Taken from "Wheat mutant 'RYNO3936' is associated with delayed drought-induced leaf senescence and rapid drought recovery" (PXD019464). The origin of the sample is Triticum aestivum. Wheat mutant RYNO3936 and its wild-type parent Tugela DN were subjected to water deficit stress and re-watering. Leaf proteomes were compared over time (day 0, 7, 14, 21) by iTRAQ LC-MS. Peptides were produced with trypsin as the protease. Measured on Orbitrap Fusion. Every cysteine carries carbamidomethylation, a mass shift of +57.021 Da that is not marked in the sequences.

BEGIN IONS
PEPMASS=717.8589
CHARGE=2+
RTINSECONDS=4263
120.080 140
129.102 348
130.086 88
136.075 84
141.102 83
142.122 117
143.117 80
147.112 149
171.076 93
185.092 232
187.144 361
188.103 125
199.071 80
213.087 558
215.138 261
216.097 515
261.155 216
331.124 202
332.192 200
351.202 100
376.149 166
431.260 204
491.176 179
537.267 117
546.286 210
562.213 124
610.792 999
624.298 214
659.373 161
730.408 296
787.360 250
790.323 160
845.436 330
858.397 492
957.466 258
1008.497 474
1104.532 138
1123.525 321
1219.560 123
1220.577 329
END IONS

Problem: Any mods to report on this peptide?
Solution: The answer is no.

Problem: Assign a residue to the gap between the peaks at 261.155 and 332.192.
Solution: Subtraction gives 71.037, which matches the residue mass of alanine (A) (71.037).

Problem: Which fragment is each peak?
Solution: 147.112 -> y1, 261.155 -> y2, 332.192 -> y3, 431.260 -> y4, 546.286 -> y5, 659.373 -> y6, 730.408 -> y7, 845.436 -> y8, 1008.497 -> y9, 1123.525 -> y10, 1220.577 -> y11, 610.792 -> y11²⁺, 215.138 -> b2, 129.102 -> y1-H2O, 130.086 -> y1-NH3, 187.144 -> a2, 185.092 -> int(PD-CO), 213.087 -> int(PD), 376.149 -> int(PDY), 491.176 -> int(PDYD), 562.213 -> int(PDYDA), 136.075 -> imm. Y

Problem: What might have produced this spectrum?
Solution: LTPDYDALDVANK
Match probability: 99%
Probable co-eluting peptide: NTDFVAYSGEGFK (2+), giving 216.097 -> b2, 331.124 -> b3, 351.202 -> y3, 537.267 -> y5, 624.298 -> y6, 787.360 -> y7, 858.397 -> y8, 957.466 -> y9, 1104.532 -> y10, 1219.560 -> y11